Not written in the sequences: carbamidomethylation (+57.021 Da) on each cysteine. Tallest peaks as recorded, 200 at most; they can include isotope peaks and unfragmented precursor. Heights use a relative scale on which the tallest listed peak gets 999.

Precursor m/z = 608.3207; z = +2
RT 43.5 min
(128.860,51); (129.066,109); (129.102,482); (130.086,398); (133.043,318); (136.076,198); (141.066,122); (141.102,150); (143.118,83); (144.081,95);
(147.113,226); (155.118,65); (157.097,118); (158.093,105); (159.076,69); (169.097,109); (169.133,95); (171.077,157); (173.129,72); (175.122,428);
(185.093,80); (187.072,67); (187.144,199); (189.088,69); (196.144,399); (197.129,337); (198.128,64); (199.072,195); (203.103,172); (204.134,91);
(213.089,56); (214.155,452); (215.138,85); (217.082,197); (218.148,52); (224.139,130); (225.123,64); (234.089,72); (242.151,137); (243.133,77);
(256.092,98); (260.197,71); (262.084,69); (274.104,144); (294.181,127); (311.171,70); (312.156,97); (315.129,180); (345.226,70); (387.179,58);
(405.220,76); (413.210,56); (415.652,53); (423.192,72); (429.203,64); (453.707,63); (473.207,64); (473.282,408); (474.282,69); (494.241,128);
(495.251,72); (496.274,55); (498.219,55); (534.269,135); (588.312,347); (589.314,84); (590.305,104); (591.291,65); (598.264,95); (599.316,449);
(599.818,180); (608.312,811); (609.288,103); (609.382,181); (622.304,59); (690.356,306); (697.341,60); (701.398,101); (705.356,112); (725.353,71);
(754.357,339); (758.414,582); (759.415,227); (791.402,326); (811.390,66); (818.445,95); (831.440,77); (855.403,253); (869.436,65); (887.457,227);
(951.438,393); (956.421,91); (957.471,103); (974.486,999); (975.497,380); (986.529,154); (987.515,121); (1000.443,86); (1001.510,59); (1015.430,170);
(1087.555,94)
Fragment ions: 158.093 is y_1-NH3; 175.122 is y_1; 214.155 is a_2; 224.139 is b_2-H2O; 225.123 is b_2-NH3; 242.151 is b_2; 256.092 is SEG-H2O internal; 274.104 is SEG internal; 311.171 is b_3-H2O; 312.156 is b_3-NH3; 315.129 is DQA internal; 345.226 is y_3; 473.282 is y_4; 474.282 is y_4 13C; 498.219 is b_5-NH3; 588.312 is y_5; 589.314 is y_5 13C; 599.316 is p-H2O^2+; 599.818 is p-H2O^2+ 13C; 701.398 is y_6; 725.353 is b_7-H2O; 758.414 is y_7; 759.415 is y_7 13C; 869.436 is y_8-H2O; 887.457 is y_8; 957.471 is y_9-NH3; 974.486 is y_9; 975.497 is y_9 13C
Best hit: QLSEGIDQAVR (99%)
Intensity explained: 38%
Cleavages seen: 8 of 10
From protein: Uncharacterized protein (Rmet_3421, Q1LHT3)
Location: 42-52
Organism: Cupriavidus metallidurans
Neutral mass: 1214.627 Da
Termini: one end was not made by the enzyme

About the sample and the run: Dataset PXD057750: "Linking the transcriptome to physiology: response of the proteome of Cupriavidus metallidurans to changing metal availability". The biological source of the sample is Cupriavidus metallidurans CH34. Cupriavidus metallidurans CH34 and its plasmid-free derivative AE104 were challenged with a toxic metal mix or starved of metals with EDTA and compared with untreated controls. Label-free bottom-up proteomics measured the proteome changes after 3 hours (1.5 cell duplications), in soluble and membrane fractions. Recorded for this sample: medium: Tris-buffered mineral salt medium with sodium gluconate. Peptides were generated by digestion with trypsin. The measurements used Orbitrap Exploris 480 as the mass spectrometer and HCD for fragmentation.